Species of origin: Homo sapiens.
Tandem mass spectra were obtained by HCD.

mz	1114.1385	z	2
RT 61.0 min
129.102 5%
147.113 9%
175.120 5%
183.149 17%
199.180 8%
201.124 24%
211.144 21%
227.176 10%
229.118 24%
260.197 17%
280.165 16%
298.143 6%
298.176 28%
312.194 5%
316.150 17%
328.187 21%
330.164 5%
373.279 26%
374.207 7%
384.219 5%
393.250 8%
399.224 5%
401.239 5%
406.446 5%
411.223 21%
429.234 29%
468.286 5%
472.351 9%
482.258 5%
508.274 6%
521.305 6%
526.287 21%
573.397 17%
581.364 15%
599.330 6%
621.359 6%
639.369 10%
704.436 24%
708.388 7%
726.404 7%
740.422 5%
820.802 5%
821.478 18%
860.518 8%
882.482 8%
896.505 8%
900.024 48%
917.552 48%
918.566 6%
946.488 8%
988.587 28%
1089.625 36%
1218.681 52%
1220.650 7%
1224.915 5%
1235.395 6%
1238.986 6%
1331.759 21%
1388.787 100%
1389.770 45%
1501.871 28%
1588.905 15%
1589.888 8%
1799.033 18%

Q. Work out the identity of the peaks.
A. y14 (1388.787), y12 (1218.681), y18^2 (900.024), y9 (917.552), y11 (1089.625), b4 (429.234), VTP internal (298.176), y10 (988.587), y15 (1501.871), y3 (373.279), a2 (201.124), b2 (229.118), y6 (704.436), y13 (1331.759), b4-H2O (411.223), b5 (526.287), PL internal (211.144), b3 (328.187), b8-H2O (821.478), y18 (1799.033), y2 (260.197), PL-CO internal (183.149), DVT internal (316.150), y5 (573.397), VTP-H2O internal (280.165), y16 (1588.905), PLSLGI internal (581.364), b6 (639.369), LI internal (227.176), y1 (147.113), y4 (472.351), LI-CO internal (199.180), y8 (860.518), b9 (896.505), b7-H2O (708.388), b7 (726.404), b5-H2O (508.274), b6-H2O (621.359), DVT-H2O internal (298.143), y1-H2O (129.102), a4 (401.239), TPLS internal (399.224), TPL internal (312.194)

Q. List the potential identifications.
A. LDVTPLSLGIETAGGVMTVLIK
Confidence: 99%
Could also be: none